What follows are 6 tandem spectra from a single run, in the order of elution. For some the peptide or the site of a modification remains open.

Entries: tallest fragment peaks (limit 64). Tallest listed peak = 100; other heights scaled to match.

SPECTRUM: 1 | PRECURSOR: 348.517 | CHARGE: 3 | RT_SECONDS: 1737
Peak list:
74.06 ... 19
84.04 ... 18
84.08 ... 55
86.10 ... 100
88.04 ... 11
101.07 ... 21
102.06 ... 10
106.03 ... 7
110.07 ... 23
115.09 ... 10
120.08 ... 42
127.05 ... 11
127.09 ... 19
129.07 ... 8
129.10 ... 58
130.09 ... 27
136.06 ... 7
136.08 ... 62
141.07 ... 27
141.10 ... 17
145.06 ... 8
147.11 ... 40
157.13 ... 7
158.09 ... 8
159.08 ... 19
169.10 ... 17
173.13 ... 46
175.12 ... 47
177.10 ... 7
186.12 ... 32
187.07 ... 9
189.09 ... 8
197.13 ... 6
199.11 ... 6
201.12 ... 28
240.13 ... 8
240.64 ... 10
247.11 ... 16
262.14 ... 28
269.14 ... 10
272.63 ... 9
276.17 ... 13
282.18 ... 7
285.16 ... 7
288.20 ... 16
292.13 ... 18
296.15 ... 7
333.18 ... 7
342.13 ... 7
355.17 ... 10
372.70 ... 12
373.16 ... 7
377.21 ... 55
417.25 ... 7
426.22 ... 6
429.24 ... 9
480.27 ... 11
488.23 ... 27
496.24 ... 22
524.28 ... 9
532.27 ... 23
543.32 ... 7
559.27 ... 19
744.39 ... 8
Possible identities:
#1 ADIK[Carbamidomethyl]APEDK - 90%
Formula: C44H74N12O17; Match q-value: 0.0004; Protein's organism: Mus musculus; Measured neutral mass: 1042.529 Da
Peak identities: 74.06 = y1(2+), 84.04 = imm E-H2O, 84.08 = imm K-NH3, 86.10 = imm L/I, 88.04 = imm D, 102.06 = imm E, 129.10 = y1-H2O, 130.09 = y1-NH3, 147.11 = y1, 159.08 = a2, 187.07 = b2, 262.14 = y2, 342.13 = PED internal, 372.70 = y6(2+), 429.24 = y7(2+), 488.23 = y4, 559.27 = y5, 744.39 = y6

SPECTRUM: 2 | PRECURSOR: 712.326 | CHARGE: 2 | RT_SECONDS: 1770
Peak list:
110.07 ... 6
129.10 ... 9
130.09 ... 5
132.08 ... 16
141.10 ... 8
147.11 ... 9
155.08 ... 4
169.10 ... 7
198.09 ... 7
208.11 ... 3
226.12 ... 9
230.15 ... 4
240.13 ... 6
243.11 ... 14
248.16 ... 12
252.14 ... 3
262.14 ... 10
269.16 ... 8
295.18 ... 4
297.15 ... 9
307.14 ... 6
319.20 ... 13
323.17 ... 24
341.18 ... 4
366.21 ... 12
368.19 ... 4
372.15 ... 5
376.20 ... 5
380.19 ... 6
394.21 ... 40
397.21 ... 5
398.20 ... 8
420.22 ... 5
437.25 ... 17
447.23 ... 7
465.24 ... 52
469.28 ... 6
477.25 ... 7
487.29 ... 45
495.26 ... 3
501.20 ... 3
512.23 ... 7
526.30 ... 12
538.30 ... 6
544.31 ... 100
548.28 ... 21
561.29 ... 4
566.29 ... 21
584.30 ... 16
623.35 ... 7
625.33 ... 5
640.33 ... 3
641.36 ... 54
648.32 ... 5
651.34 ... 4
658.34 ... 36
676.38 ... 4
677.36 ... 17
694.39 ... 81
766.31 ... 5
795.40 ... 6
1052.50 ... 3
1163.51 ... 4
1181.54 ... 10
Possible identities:
#1 [Carbamidomethyl]-GQEEQHPGLEDK - 70%
Measured neutral mass: 1422.637 Da
Peak identities: 110.07 = imm H, 129.10 = y1-H2O, 130.09 = y1-NH3, 147.11 = y1, 243.11 = b2, 262.14 = y2, 372.15 = b3, 398.20 = y7(2+), 501.20 = b4, 561.29 = y5, 640.33 = y6-H2O, 658.34 = y6, 766.31 = b6, 795.40 = y7, 1052.50 = y9, 1181.54 = y10

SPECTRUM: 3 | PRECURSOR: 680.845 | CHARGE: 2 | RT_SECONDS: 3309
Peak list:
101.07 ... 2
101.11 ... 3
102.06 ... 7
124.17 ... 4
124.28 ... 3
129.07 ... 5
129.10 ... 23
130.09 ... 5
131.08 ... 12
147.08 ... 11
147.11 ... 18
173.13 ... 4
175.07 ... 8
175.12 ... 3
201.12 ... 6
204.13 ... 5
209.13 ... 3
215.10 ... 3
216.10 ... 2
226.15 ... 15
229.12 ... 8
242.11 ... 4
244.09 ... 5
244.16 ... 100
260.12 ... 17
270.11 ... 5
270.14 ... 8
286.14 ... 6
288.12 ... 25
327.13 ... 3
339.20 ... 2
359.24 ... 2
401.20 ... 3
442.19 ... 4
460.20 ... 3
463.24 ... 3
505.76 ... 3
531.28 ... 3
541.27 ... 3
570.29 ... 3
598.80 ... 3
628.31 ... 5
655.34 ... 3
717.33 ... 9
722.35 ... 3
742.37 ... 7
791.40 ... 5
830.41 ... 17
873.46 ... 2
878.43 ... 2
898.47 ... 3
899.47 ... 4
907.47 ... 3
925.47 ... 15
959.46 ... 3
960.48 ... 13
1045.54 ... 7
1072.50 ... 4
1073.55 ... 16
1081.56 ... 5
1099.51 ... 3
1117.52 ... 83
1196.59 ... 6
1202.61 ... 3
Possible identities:
#1 [Carbamidomethyl]-TEISFRPNDPK - 85%
Formula: C59H93N17O20; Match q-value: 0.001; Protein's organism: Mus musculus; Measured neutral mass: 1359.675 Da
Peak identities: 101.11 = imm K, 102.06 = imm E, 129.10 = y1-H2O, 130.09 = y1-NH3, 131.08 = a1, 147.11 = y1, 173.13 = IS-CO internal, 201.12 = IS internal, 226.15 = y2-H2O, 244.16 = y2, 260.12 = a2, 270.11 = b2-H2O, 288.12 = b2, 327.13 = PND internal, 401.20 = b3, 570.29 = y5, 791.40 = b6, 873.46 = y7, 960.48 = y8, 1099.51 = b9-H2O, 1117.52 = b9, 1202.61 = y10

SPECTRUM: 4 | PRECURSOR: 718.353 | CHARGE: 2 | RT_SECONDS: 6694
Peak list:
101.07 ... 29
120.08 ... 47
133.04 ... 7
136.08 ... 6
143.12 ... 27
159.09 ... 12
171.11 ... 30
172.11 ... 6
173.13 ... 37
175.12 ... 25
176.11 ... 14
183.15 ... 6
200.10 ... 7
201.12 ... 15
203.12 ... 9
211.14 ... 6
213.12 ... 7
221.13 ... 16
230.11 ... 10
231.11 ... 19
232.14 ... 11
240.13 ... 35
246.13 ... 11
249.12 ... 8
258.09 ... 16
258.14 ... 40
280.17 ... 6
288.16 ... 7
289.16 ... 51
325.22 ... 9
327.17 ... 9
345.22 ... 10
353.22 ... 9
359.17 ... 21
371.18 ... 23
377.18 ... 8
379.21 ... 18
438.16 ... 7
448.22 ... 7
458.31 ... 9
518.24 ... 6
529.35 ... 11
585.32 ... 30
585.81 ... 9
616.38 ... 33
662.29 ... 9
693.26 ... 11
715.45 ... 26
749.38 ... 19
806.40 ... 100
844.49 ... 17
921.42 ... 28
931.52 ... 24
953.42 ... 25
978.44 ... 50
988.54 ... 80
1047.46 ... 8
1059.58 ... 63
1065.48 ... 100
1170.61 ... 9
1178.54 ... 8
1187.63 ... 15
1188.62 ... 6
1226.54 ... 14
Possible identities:
#1 GLSISGN[Deamidated]GPC[Carbamidomethyl]LGFR - 99%
Formula: C61H98N18O20S; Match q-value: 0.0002; Protein's organism: Mus musculus; Measured neutral mass: 1434.691 Da
Peak identities: 120.08 = imm F, 133.04 = imm C(cam), 143.12 = a2, 171.11 = b2, 173.13 = LS-CO internal, 175.12 = y1, 201.12 = LS internal, 240.13 = b3-H2O, 258.09 = PC[Carbamidomethyl] internal, 258.14 = b3, 288.16 = SIS internal, 353.22 = b4-H2O, 371.18 = PC[Carbamidomethyl]L internal, 379.21 = y3, 749.38 = y6, 806.40 = y7, 921.42 = y8, 978.44 = y9, 1065.48 = y10

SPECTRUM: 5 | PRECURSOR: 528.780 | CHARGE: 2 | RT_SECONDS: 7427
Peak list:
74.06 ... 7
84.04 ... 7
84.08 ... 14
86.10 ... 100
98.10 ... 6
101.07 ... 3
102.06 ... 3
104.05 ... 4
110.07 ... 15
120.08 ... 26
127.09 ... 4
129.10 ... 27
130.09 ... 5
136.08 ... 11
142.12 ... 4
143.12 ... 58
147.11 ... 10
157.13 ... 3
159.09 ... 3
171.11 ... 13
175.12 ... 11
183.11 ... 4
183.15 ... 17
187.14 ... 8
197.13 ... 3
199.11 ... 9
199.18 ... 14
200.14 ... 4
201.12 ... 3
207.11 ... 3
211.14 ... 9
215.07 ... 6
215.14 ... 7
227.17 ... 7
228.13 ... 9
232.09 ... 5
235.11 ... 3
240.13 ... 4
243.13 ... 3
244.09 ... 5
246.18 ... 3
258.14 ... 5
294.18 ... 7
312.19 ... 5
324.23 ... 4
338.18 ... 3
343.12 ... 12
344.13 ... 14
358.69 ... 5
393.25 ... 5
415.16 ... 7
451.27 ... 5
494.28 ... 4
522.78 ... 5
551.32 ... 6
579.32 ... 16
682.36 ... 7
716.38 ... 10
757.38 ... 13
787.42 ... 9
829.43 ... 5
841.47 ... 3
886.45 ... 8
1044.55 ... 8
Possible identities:
#1 [Carbamidomethyl]-LGFMSAFVK - 75%
Measured neutral mass: 1055.545 Da
Peak identities: 84.08 = imm K-NH3, 86.10 = imm L/I, 104.05 = imm M, 120.08 = imm F, 129.10 = y1-H2O, 130.09 = y1-NH3, 143.12 = a1, 147.11 = y1, 171.11 = b1, 200.14 = a2, 228.13 = b2, 246.18 = y2, 393.25 = y3, 551.32 = y5, 682.36 = y6, 829.43 = y7, 886.45 = y8

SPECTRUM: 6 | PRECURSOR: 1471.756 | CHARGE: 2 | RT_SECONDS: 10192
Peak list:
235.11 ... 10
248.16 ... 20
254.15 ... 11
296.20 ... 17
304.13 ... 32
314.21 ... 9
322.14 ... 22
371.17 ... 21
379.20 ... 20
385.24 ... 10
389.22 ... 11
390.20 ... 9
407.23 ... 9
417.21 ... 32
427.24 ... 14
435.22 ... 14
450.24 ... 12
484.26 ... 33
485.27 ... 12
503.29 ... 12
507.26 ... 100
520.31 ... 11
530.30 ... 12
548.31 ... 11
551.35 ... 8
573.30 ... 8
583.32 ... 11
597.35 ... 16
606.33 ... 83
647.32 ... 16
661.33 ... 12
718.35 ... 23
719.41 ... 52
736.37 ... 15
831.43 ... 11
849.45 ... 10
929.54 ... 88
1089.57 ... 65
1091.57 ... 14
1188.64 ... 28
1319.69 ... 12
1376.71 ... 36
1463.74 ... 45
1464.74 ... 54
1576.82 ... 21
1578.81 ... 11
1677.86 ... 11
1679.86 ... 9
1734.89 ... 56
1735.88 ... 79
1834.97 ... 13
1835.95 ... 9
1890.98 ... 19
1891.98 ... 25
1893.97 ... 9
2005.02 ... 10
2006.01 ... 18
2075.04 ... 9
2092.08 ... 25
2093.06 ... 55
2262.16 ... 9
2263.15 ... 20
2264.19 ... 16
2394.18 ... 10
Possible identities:
#1 YASILMGISDGVGTLSGMVC[Carbamidomethyl]PIIVGAMTK via the M+1 peak - 99%
Formula: C128H217N31O39S4; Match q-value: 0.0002; Protein's organism: Mus musculus; Measured neutral mass: 2941.497 Da (M+1 peak)
Peak identities: 235.11 = b2, 248.16 = y2, 296.20 = SIL-H2O internal, 304.13 = b3-H2O, 314.21 = SIL internal, 322.14 = b3, 371.17 = C[Carbamidomethyl]PI internal, 379.20 = y3, 385.24 = ASIL internal, 407.23 = a4, 417.21 = b4-H2O, 435.22 = b4, 450.24 = y4, 484.26 = C[Carbamidomethyl]PII internal, 507.26 = y5, 520.31 = a5, 530.30 = b5-H2O, 548.31 = b5, 551.35 = PIIVGA internal, 606.33 = y6, 661.33 = b6-H2O, 718.35 = b7-H2O, 719.41 = y7, 736.37 = b7, 831.43 = b8-H2O, 849.45 = b8, 929.54 = y9, 1089.57 = y10, 1188.64 = y11, 1319.69 = y12, 1376.71 = y13, 1463.74 = y14, 1464.74 = y14+i, 1576.82 = y15, 1677.86 = y16, 1734.89 = y17, 1735.88 = y17+i, 1890.98 = y19, 1891.98 = y19+i, 2006.01 = y20, 2075.04 = y21-H2O, 2093.06 = y21, 2263.15 = y23, 2394.18 = y24

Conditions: The sample under study is from Mus musculus. Recorded for this sample: genotype: wild type. Digestion enzyme: trypsin. Fragmentation was carried out by HCD, with Q Exactive Plus as the instrument.